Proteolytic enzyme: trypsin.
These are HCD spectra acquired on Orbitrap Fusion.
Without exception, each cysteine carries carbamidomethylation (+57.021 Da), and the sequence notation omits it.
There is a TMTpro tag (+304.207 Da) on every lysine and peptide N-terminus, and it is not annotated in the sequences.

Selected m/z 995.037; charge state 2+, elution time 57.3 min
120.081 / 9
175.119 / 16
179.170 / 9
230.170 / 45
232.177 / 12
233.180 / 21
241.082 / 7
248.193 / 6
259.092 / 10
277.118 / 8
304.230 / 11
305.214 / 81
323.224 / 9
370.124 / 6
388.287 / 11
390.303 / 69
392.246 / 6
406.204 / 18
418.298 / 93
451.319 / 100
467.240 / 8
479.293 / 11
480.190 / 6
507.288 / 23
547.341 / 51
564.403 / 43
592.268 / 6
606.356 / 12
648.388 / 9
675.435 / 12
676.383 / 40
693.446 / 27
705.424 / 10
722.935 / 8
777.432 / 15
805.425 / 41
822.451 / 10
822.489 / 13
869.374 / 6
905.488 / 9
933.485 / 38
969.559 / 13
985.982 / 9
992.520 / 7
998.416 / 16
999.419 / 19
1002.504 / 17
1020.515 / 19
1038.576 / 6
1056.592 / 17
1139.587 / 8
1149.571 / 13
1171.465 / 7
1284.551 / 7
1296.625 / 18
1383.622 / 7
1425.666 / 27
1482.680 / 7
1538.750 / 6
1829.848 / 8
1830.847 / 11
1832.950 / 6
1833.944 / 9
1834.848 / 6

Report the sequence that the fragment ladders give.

At charge 2+, a precursor m/z of 995.037 gives a neutral mass of 1988.059 Da.

y-ion ladder, read starting at the C-terminus, from H2O plus a proton (19.018):
y1 451.319: +432.301 = K(+304.21)
y2 564.403: +113.084 = L/I
y3 693.446: +129.043 = E
y4 822.489: +129.043 = E
y5 969.559: +147.070 = F
y6 1056.592: +87.033 = S
Delta mass, final y ion to intact peptide (MH+): 932.47 = residues not identified by this step

The b-ion series, read from the N-terminus, with a start of 1.007 (one proton):
b1 418.298: +417.291 = L/I with the terminal +304.21
b2 547.341: +129.043 = E
b3 676.383: +129.042 = E
b4 805.425: +129.042 = E
b5 933.485: +128.060 = Q
b6 1020.515: +87.030 = S
b8 1296.625: +276.110 = possibly E + F
b9 1425.666: +129.041 = E
b10 1538.750: +113.084 = L/I
From the end of the b ladder to the whole peptide (MH+, less water): 432.31 = K(+304.21)

We match the spectrum to IEEEQSFEELK, calculated mass 1988.060 Da. Note that the steps do not separate L from I.

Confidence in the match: confident, 99%
Matched peaks:
451.319 → y1
418.298 → b1
305.214 → tag ion
390.303 → a1
547.341 → b2
564.403 → y2
805.425 → b4
676.383 → b3
933.485 → b5
693.446 → y3
1425.666 → b9
1020.515 → b6
1296.625 → b8
1056.592 → y6
1002.504 → b6-H2O
777.432 → a4
969.559 → y5
822.489 → y4
1149.571 → b7-H2O
675.435 → y3-H2O
259.092 → EE internal
120.081 → immonium F
905.488 → a5
648.388 → a3
277.118 → FE internal
241.082 → EE-H2O internal
992.520 → a6
1038.576 → y6-H2O
1538.750 → b10